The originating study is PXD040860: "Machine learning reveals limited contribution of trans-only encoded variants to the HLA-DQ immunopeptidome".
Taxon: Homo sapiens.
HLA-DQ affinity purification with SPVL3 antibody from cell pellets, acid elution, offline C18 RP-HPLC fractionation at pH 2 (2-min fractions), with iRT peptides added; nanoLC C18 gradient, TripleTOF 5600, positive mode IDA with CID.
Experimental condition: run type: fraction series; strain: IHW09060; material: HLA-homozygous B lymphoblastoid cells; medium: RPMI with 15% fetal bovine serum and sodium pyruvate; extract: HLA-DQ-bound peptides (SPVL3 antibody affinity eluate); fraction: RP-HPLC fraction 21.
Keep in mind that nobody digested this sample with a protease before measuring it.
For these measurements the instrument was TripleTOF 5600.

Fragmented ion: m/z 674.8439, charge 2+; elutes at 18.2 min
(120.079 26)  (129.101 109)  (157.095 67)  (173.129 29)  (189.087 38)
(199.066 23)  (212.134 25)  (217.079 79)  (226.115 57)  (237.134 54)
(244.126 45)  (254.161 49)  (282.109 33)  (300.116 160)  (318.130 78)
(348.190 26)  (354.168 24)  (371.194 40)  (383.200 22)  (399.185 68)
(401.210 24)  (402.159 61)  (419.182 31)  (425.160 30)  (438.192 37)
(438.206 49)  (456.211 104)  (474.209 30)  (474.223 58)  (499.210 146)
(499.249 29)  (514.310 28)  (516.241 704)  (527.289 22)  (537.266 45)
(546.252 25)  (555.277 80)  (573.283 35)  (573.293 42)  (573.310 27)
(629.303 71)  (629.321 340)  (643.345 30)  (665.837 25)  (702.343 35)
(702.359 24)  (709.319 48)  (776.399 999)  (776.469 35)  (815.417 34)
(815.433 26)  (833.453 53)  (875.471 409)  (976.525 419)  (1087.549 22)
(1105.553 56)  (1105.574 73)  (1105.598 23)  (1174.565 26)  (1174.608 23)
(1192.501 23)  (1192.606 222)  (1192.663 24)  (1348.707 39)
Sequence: GVSETVFLPRED - 99%
Backbone bonds with an ion: 8 of 11
From protein: HLA class II histocompatibility antigen, DR alpha chain (HLA-DRA, P01903)
Observed mass: 1347.673 Da
Order taken from the database: G1-V2, R10-D12
Ions assigned: 776.399: y6, 516.241: y4, 976.525: y8, 875.471: y7, 629.321: y5, 1192.606: y10, 300.116: int(SET-H2O), 499.210: y4-NH3, 129.101: a2, 456.211: b5-H2O, 555.277: b6-H2O, 217.079: int(SE), 318.130: int(SET), 157.095: b2, 402.159: y3-NH3, 474.223: b5, 226.115: b3-H2O, 1105.553: y9, 833.453: b8, 254.161: int(PR), 244.126: b3, 189.087: int(SE-CO), 702.343: b7-H2O, 573.283: b6, 419.182: y3, 514.310: int(FLPR), 348.190: int(TVF), 120.079: F immonium, 1174.565: y10-H2O, 815.433: b8-H2O, 665.837: precursor-H2O²⁺, 383.200: int(PRE), 1087.549: y9-H2O